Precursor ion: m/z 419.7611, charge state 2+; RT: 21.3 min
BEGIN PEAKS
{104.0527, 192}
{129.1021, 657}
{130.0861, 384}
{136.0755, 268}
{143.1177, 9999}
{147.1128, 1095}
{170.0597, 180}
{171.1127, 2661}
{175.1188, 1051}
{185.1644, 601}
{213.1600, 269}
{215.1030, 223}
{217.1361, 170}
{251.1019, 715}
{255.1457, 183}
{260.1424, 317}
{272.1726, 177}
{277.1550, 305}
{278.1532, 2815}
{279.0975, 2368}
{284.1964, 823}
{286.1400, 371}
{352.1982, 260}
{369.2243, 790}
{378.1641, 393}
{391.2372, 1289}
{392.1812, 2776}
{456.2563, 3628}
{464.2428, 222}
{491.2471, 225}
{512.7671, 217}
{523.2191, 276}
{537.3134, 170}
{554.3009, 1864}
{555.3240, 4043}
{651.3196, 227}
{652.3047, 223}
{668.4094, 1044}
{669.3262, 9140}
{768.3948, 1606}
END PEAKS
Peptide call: GLIVSPPR
Est. probability: 0.99
Other candidates: none in contention
Molecular formula: C38H67N11O10 | Monoisotopic mass: 837.5072 Da | Precursor error: +0.5 ppm | Matched intensity: 47% | Cleavages seen: 6 of 7 | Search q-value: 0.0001 | From protein: Transcription termination factor Rho (rho, B2UQ10) | Protein positions: 411-418 | Taxon: Akkermansia muciniphila
Ions assigned: 143.1177 a2, 555.3240 y5, 456.2563 y4, 171.1127 b2, 175.1188 y1, 668.4094 y6, 284.1964 b3, 369.2243 y3, 185.1644 int IV-CO, 213.1600 int IV, 352.1982 y3-NH3, 255.1457 y2-NH3, 272.1726 y2, 537.3134 y5-H2O
Probably co-isolated: AVDYLMK/2 at m/z 420.22, with 147.1128 y1, 278.1532 y2, 286.1400 b3, 391.2372 y3, 554.3009 y4, 669.3262 y5, 768.3948 y6

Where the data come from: The material is from Akkermansia muciniphila ATCC BAA-835. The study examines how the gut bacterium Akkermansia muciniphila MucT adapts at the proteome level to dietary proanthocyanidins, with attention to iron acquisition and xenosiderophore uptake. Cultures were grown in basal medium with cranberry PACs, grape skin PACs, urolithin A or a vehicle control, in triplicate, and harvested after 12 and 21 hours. Experimental condition: strain: MucT (ATCC BAA-835); material: cells; medium: basal medium; treatment: vehicle control; time: 12 h. The digest was prepared with trypsin. Data were collected with HCD fragmentation on Orbitrap Exploris 480.